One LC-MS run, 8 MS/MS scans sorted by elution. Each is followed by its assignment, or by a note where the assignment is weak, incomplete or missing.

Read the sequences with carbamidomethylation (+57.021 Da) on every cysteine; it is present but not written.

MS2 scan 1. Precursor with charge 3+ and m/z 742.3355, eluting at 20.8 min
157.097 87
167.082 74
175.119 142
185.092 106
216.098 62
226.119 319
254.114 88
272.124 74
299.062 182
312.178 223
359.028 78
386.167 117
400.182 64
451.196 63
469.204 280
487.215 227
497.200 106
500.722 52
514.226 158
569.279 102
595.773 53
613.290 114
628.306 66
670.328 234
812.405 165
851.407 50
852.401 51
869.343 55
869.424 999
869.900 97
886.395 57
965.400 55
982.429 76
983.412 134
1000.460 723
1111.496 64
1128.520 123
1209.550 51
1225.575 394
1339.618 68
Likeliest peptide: PSSNTPSSQNPQMGAATQEHR (confidence 0.99)
Modified residues: none | Cleavages seen: 14 of 20 | From protein: SRC kinase signaling inhibitor 1 (SRCIN1, A0A671Y204) | Species: Sparus aurata | Stretches of unproven order: P1-S2, P6-Q9, Q18-E19
Fragment annotation: y1 175.12 | y2 312.18 | y4 569.28 | y5 670.33 | y7 812.41 | y8 869.42 | y9 1000.46 | y10 1128.52 | y11 1225.58 | y11^2+ 613.29 | y12 1339.62 | y16^2+ 869.90 | b2 185.09 | b3 272.12 | b4 386.17 | b5 487.22 | b9 886.40 | y8-18 851.41 | y8-17 852.40 | y10-17 1111.50 | b2-18 167.08 | b3-18 254.11 | b5-18 469.20 | b10-18 982.43 | b10-17 983.41 | a2 157.10 | int(NT) 216.10 | int(PQ) 226.12 | int(SNTP) 400.18 | int(PSSQN) 514.23

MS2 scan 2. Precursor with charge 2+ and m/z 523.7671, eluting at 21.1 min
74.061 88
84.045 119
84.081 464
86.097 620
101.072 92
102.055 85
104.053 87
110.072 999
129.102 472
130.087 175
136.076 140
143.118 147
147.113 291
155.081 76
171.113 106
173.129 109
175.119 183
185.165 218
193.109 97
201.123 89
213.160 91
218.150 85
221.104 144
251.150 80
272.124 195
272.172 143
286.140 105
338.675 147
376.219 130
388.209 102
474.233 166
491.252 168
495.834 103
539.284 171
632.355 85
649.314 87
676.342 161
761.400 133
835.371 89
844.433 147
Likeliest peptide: VGDVHYASAK (confidence 0.99)
Modified residues: none | Cleavages seen: 7 of 9 | From protein: C-1-tetrahydrofolate synthase, cytoplasmic (MTHFD1, A0A671XDP8) | Species: Sparus aurata | Stretches of unproven order: G2-D3, A7-S8
Fragment annotation: y1 147.11 | y2 218.15 | y4 376.22 | y5 539.28 | y6 676.34 | y6^2+ 338.68 | y7^2+ 388.21 | y9^2+ 474.23 | b3 272.12 | y1-17 130.09 | y2-17 201.12 | a2 129.10 | immonium K-17 84.08 | immonium H 110.07 | immonium Y 136.08

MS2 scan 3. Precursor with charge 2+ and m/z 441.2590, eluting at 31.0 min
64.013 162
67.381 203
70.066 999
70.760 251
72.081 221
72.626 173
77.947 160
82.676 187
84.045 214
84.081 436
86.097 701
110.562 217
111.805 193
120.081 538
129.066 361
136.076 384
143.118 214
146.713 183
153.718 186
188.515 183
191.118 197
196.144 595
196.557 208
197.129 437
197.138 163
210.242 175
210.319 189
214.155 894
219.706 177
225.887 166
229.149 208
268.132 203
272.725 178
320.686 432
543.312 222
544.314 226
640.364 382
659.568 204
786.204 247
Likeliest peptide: none found

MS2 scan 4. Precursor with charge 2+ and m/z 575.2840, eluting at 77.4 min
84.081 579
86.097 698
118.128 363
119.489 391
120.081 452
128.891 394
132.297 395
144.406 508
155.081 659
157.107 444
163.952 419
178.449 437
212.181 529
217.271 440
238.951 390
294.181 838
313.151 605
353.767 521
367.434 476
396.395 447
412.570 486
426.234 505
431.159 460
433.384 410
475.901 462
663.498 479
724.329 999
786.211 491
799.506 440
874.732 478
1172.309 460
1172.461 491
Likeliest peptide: PGASLPSMDFK (confidence 0.55)
Fragment annotation: y2 294.18 | y6 724.33 | b2 155.08 | b4 313.15 | b5 426.23 | int(PSMD) 431.16 | immonium K-17 84.08 | immonium L/I 86.10 | immonium F 120.08

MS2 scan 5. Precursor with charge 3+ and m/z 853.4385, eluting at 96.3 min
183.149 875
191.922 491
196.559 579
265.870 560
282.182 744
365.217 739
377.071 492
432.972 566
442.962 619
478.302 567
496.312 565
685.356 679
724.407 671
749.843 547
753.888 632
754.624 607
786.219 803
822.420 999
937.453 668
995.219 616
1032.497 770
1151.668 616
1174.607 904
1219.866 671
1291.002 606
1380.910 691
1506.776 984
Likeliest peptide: PLATLPQDESPPYLVDHGEGGPIR (confidence 0.90)
Modified residues: none | Cleavages seen: 6 of 23 | From protein: SEC24 homolog C, COPII coat complex component (sec24c, A0A671WJJ9) | Species: Sparus aurata | Stretches of unproven order: P1-A3, T4-L5, P6-S10, P11-V15, G18-R24
Fragment annotation: y7 685.36 | y8 822.42 | y9 937.45 | y14 1506.78 | y14^2+ 753.89 | b3 282.18 | b5 496.31 | b4-18 365.22 | b5-18 478.30 | a2 183.15

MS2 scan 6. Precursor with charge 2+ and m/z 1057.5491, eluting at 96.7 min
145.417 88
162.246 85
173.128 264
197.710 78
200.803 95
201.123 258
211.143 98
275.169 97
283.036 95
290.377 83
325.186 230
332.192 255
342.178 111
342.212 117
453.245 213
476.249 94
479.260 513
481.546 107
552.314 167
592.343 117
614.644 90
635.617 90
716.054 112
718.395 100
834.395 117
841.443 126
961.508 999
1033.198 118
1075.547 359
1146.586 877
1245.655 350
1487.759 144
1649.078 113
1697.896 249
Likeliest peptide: TVSEPLNQVANPNSAIFGGAK (confidence 0.99)
Modified residues: none | Cleavages seen: 11 of 20 | From protein: Eukaryotic translation initiation factor 4H (EIF4H, A0A671TVN6) | Species: Sparus aurata | Stretches of unproven order: T1-V2, S3-E4, P5-L6, N7-Q8, P12-A15, G19-K21
Fragment annotation: y3 275.17 | y4 332.19 | y5 479.26 | y6 592.34 | y10 961.51 | y11 1075.55 | y12 1146.59 | y13 1245.66 | y15 1487.76 | y17 1697.90 | b2 201.12 | a2 173.13 | int(PL) 211.14 | int(PLN) 325.19 | int(NQV) 342.18 | int(PLNQ) 453.25 | int(PLNQV) 552.31

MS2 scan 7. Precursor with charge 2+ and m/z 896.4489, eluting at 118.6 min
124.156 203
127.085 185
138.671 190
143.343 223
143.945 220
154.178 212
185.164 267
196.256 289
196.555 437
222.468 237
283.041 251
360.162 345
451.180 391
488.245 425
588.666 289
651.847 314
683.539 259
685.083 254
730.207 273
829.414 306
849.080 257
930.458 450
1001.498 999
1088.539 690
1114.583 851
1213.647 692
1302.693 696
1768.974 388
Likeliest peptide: ESDFVVLATNLNPESR picked at isotope +1 (confidence 0.90)
Modified residues: none | Cleavages seen: 6 of 15 | From protein: Zgc:136493 (LOC115579478, A0A671TN74) | Species: Sparus aurata | Stretches of unproven order: E1-V5, N10-N12, P13-R16
Fragment annotation: y4 488.25 | y7 829.41 | y8 930.46 | y9 1001.50 | y10 1114.58 | y11 1213.65

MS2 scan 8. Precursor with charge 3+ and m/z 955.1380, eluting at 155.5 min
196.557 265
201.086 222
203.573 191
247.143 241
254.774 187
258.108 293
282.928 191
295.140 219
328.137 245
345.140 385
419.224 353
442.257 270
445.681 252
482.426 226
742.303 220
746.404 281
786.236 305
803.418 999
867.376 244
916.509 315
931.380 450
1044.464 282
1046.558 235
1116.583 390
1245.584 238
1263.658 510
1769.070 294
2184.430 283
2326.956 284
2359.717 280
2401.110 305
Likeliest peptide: EGAMAEAGDVILSGAEVFAELGDVINGTK (confidence 0.90)
Modified residues: none | Cleavages seen: 9 of 28 | From protein: Ketimine reductase mu-crystallin (CRYM, A0A671WTW6) | Species: Sparus aurata | Stretches of unproven order: E1-A3, M4-V10, L12-V17, A19-E20, D23-I25, N26-K29
Fragment annotation: y4 419.22 | y7 746.40 | y8 803.42 | y9 916.51 | y11 1116.58 | y12 1263.66 | b3 258.11 | b10 931.38 | b11 1044.46 | int(AE) 201.09 | int(VF) 247.14 | int(SGAE) 345.14

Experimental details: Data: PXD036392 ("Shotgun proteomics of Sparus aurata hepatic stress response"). Source organism: Sparus aurata. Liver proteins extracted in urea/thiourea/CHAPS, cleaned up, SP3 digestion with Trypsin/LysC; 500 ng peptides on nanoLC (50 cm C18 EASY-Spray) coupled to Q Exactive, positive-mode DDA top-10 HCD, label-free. Experimental condition: material: liver; trial: hypoxia; time: 48 h. Proteins were subjected to digestion with trypsin. MS used: Q Exactive.